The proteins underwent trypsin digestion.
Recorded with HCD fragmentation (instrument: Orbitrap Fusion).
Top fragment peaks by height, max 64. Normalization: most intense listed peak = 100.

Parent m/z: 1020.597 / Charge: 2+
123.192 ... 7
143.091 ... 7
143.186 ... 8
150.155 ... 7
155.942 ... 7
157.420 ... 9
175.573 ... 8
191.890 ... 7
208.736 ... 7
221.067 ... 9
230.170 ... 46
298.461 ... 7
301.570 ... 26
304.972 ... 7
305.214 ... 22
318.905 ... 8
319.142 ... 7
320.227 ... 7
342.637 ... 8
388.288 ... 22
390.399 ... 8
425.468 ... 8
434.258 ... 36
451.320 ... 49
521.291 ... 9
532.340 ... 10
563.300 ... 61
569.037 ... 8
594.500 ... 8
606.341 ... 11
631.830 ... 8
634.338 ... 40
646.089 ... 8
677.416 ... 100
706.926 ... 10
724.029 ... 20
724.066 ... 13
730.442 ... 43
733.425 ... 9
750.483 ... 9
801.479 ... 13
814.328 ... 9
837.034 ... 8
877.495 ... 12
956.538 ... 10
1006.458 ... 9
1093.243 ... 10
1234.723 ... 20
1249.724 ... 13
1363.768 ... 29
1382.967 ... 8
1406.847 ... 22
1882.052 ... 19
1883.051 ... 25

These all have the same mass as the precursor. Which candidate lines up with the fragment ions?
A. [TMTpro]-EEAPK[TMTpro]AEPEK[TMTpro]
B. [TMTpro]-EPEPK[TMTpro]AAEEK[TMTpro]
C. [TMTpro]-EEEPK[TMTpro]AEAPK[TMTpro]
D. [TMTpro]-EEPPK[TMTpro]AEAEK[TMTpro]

A: [TMTpro]-EEAPK[TMTpro]AEPEK[TMTpro].

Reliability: very high
Explained peaks: 305.214 tag ion, 434.258 b1, 451.320 y1, 563.300 b2, 606.341 a3, 634.338 b3, 677.416 y3, 730.442 y8-H2O++, 877.495 y5, 956.538 int. PK[TMTpro]AEPE, 1234.723 b6, 1363.768 b7, 1406.847 y7